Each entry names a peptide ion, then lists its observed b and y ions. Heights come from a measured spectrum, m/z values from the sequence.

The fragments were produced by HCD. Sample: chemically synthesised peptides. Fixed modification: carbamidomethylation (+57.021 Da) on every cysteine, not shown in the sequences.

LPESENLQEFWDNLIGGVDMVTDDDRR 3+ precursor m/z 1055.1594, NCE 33
175.119, 1.00 [y1]
838.407, 0.97 [y15(2+)]
331.220, 0.92 [y2]
1062.494, 0.87 [y18(2+)]
1412.646, 0.83 [y24(2+)]
668.302, 0.64 [y12(2+)]
211.144, 0.63 [b2]
504.232, 0.58 [y8(2+)]
1477.167, 0.56 [y25(2+)]
1247.587, 0.52 [y21(2+)]
670.304, 0.51 [b6]
1191.045, 0.46 [y20(2+)]
1127.016, 0.45 [y19(2+)]
1304.608, 0.42 [y22(2+)]
988.960, 0.39 [y17(2+)]
895.921, 0.35 [y16(2+)]
1007.457, 0.34 [y8]
1369.130, 0.29 [y23(2+)]
561.274, 0.24 [y4]
281.141, 0.23 [y4(2+)]
389.178, 0.23 [y6(2+)]
561.746, 0.23 [y9(2+)]
724.844, 0.21 [y13(2+)]
446.247, 0.20 [y3]
427.219, 0.20 [b4]
340.187, 0.18 [b3]
223.627, 0.14 [y3(2+)]
166.114, 0.13 [y2(2+)]

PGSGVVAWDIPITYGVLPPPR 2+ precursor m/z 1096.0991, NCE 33
1209.699, 1.00 [y11]
398.203, 0.44 [b5]
466.277, 0.40 [y4]
1437.810, 0.33 [y13]
1322.783, 0.31 [y12]
1623.889, 0.29 [y14]
1694.927, 0.27 [y15]
869.415, 0.22 [b9]
497.272, 0.20 [b6]
299.135, 0.19 [b4]
568.309, 0.15 [b7]
1793.995, 0.14 [y16]
242.114, 0.09 [b3]
175.119, 0.08 [y1]
982.499, 0.07 [b10]
735.451, 0.06 [y7]
155.081, 0.06 [b2]
999.562, 0.06 [y9]
754.388, 0.05 [b8]
579.361, 0.05 [y5]
272.172, 0.04 [y2]
898.515, 0.04 [y8]
1112.646, 0.04 [y10]
369.224, 0.03 [y3]

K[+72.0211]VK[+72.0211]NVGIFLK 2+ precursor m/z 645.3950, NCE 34
990.598, 1.00 [y8]
147.113, 0.56 [y1]
407.265, 0.39 [y3]
790.482, 0.36 [y7]
577.371, 0.32 [y5]
300.192, 0.29 [b2]
260.197, 0.25 [y2]
1089.667, 0.22 [y9]
500.308, 0.21 [b3]
676.439, 0.18 [y6]
770.441, 0.13 [b6]
713.419, 0.10 [b5]
520.349, 0.06 [y4]
883.525, 0.06 [b7]
614.351, 0.04 [b4]
1030.593, 0.04 [b8]
495.803, 0.02 [y8(2+)]

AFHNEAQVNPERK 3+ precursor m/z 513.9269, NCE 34
529.309, 1.00 [y4]
643.352, 0.48 [y5]
670.294, 0.38 [b6]
798.353, 0.38 [b7]
599.257, 0.23 [b5]
742.421, 0.22 [y6]
265.158, 0.20 [y4(2+)]
356.172, 0.16 [b3]
399.680, 0.09 [b7(2+)]
303.214, 0.09 [y2]
897.421, 0.08 [b8]
147.113, 0.08 [y1]
661.334, 0.07 [y11(2+)]
335.651, 0.07 [b6(2+)]
470.215, 0.07 [b4]
300.132, 0.05 [b5(2+)]
432.257, 0.05 [y3]
592.805, 0.04 [y10(2+)]
322.180, 0.04 [y5(2+)]
941.516, 0.03 [y8]
471.262, 0.03 [y8(2+)]
870.479, 0.03 [y7]
1184.602, 0.02 [y10]
371.714, 0.02 [y6(2+)]

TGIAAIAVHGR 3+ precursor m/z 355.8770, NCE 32
539.305, 1.00 [y5]
369.199, 0.56 [y3]
468.268, 0.53 [y4]
326.698, 0.38 [y6(2+)]
270.156, 0.34 [y5(2+)]
159.076, 0.34 [b2]
362.217, 0.33 [y7(2+)]
652.389, 0.32 [y6]
723.426, 0.29 [y7]
397.735, 0.28 [y8(2+)]
175.119, 0.26 [y1]
794.463, 0.21 [y8]
232.140, 0.19 [y2]
272.160, 0.12 [b3]
454.277, 0.10 [y9(2+)]
482.788, 0.06 [y10(2+)]
234.638, 0.05 [y4(2+)]
598.356, 0.01 [b7]
343.198, 0.01 [b4]

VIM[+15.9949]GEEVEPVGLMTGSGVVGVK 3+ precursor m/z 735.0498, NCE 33
803.462, 1.00 [y9]
702.414, 0.69 [y8]
903.413, 0.59 [b8]
934.503, 0.58 [y10]
1104.608, 0.41 [y12]
774.370, 0.32 [b7]
402.271, 0.27 [y4]
1156.555, 0.27 [b11]
147.113, 0.25 [y1]
675.302, 0.25 [b6]
303.203, 0.24 [y3]
645.393, 0.17 [y7]
360.195, 0.15 [b3]
546.259, 0.11 [b5]
558.361, 0.11 [y6]
213.160, 0.11 [b2]
1047.587, 0.10 [y11]
650.868, 0.10 [y14(2+)]
1300.729, 0.08 [y14]
1203.677, 0.07 [y13]
1269.640, 0.06 [b12]
246.181, 0.04 [y2]
467.755, 0.04 [y10(2+)]
1099.534, 0.04 [b10]
417.217, 0.03 [b4]

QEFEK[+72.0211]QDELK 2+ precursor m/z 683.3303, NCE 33
832.441, 1.00 [y6]
260.197, 0.95 [y2]
1108.552, 0.92 [y8]
147.113, 0.81 [y1]
504.266, 0.67 [y4]
961.484, 0.64 [y7]
632.325, 0.53 [y5]
258.108, 0.34 [b2]
389.239, 0.20 [y3]
619.301, 0.18 [y9(2+)]
1237.595, 0.17 [y9]
554.780, 0.09 [y8(2+)]
405.177, 0.08 [b3]
416.724, 0.07 [y6(2+)]
977.421, 0.04 [b7]
534.219, 0.04 [b4]